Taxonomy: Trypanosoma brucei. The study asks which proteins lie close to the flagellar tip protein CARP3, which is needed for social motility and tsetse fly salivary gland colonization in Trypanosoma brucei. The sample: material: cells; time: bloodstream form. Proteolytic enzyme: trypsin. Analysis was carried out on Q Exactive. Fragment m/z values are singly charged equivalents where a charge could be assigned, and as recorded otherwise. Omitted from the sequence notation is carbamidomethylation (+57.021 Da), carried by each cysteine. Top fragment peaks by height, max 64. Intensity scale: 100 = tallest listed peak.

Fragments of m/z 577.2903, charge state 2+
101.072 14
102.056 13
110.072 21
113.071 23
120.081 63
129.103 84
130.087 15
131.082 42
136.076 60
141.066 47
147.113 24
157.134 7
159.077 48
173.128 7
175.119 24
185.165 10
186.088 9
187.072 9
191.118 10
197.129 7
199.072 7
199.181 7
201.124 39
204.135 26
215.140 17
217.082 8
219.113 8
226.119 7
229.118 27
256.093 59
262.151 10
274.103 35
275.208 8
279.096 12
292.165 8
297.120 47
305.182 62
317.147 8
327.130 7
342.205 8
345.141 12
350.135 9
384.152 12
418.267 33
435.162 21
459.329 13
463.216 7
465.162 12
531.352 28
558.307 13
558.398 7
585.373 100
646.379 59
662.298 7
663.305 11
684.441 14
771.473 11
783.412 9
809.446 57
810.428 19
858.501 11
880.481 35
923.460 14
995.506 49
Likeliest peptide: GTDAYDILTGK
Confidence: 0.99
Molecular formula: C50H80N12O19; Theoretical neutral mass: 1152.5663 Da; Share of listed intensity explained: 63%; Protein match: Dynamin, putative (Tb03.48K5.290, Q582R3); Position in protein: 211-221; Measured neutral mass: 1152.566 Da; Residues the ladder does not order: G1-T2
Fragment ions: 129.103 y1-H2O; 130.087 y1-NH3; 131.082 a2; 136.076 immonium Y; 141.066 b2-H2O; 147.113 y1; 159.077 b2; 187.072 int DA; 197.129 int LT-H2O; 199.072 int TD-H2O; 201.124 int DI-CO; 204.135 y2; 215.140 int LT; 217.082 int TD; 229.118 int DI; 256.093 b3-H2O; 274.103 b3; 279.096 int YD; 305.182 y3; 317.147 a4; 327.130 b4-H2O; 342.205 int DIL; 345.141 b4; 350.135 int DAY; 418.267 y4; 465.162 int DAYD; 531.352 y5; 646.379 y6; 809.446 y7; 880.481 y8; 995.506 y9